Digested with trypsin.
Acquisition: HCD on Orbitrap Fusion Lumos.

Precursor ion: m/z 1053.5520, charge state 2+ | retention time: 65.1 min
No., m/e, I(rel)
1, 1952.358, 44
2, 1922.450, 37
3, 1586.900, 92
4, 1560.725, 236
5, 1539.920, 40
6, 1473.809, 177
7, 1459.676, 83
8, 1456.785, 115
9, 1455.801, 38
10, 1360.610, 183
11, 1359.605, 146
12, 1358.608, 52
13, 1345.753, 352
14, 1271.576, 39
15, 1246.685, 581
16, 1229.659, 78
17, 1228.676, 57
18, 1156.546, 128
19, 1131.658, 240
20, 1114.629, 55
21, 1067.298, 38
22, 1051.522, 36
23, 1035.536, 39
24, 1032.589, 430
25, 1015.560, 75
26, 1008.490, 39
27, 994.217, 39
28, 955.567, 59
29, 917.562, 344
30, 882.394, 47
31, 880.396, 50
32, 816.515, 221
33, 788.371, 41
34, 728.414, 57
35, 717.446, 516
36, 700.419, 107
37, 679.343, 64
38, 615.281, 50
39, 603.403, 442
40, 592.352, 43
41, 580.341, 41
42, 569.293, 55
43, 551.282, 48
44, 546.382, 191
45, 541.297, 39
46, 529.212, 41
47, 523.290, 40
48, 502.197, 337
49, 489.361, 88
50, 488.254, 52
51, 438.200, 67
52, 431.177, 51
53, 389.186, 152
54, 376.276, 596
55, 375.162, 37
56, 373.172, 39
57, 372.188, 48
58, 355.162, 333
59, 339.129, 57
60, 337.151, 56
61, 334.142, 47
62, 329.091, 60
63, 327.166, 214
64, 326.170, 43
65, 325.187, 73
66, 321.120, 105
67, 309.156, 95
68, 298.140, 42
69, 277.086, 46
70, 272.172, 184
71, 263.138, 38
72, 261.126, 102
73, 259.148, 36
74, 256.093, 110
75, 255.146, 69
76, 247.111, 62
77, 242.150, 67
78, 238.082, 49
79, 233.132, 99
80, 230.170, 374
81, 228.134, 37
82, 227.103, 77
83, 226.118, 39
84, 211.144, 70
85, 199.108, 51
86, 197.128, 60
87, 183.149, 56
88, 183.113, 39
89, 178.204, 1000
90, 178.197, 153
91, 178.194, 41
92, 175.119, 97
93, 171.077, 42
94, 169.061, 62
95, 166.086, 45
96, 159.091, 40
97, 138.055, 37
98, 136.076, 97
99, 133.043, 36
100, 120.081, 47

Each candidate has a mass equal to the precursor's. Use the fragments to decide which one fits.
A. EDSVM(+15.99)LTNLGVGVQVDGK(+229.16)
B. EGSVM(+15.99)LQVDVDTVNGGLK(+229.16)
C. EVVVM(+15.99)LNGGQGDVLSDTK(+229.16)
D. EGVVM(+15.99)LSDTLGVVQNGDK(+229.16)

Answer B: EGSVM(+15.99)LQVDVDTVNGGLK(+229.16). Matched fragment ions of the b and y series: 2 for A, 15 for B, 2 for C and 1 for D.

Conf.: 0.99
Fragment annotation:
| m/z | ion |
|---|---|
| 376.276 | y1+ |
| 489.361 | y2+ |
| 546.382 | y3+ |
| 603.403 | y4+ |
| 717.446 | y5+ |
| 816.515 | y6+ |
| 917.562 | y7+ |
| 1032.589 | y8+ |
| 1131.658 | y9+ |
| 1246.685 | y10+ |
| 1345.753 | y11+ |
| 1473.809 | y12+ |
| 1586.900 | y13+ |
| 373.172 | b4+ |
| 1560.725 | b15+ |
| 700.419 | y5-NH3+ |
| 1015.560 | y8-NH3+ |
| 1114.629 | y9-NH3+ |
| 1228.676 | y10-H2O+ |
| 1229.659 | y10-NH3+ |
| 1455.801 | y12-H2O+ |
| 1456.785 | y12-NH3+ |
| 169.061 | b2-H2O+ |
| 256.093 | b3-H2O+ |
| 355.162 | b4-H2O+ |
| 502.197 | b5-H2O+ |
| 569.293 | b6-CH4SO+ |
| 615.281 | b6-H2O+ |
| 228.134 | internal-QV |
| 233.132 | internal-M(+15.99)L-CO |
| 242.150 | internal-LQ |
| 247.111 | internal-VM(+15.99) |
| 261.126 | internal-M(+15.99)L |
| 334.142 | internal-SVM(+15.99) |
| 372.188 | internal-TVNG |
| 389.186 | internal-M(+15.99)LQ |
| 431.177 | internal-DVDT |
| 488.254 | internal-VM(+15.99)LQ |
| 230.170 | tag ion |